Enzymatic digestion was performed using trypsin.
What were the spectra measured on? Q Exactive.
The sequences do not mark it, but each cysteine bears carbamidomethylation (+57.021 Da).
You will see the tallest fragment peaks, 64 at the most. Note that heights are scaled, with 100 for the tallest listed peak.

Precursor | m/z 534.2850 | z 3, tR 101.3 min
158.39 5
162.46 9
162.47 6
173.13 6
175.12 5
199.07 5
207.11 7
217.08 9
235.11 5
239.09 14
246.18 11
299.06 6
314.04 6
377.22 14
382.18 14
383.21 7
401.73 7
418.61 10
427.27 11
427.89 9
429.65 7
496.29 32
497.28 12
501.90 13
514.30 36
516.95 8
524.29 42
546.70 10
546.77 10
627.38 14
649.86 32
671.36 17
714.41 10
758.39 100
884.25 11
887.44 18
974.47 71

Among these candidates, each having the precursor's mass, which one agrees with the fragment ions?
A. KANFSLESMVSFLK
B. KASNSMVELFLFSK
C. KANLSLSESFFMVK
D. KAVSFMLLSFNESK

Final answer: C, KANLSLSESFFMVK.

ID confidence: firm, 99%
Assigned peaks: 199.07 is int(SE-H2O), 207.11 is int(SF-CO), 217.08 is int(SE), 235.11 is int(SF), 246.18 is y2, 377.22 is y3, 382.18 is int(SFF), 427.27 is b4, 496.29 is b5-H2O, 514.30 is b5, 524.29 is y4, 627.38 is b6, 671.36 is y5, 714.41 is b7, 758.39 is y6, 887.44 is y7, 974.47 is y8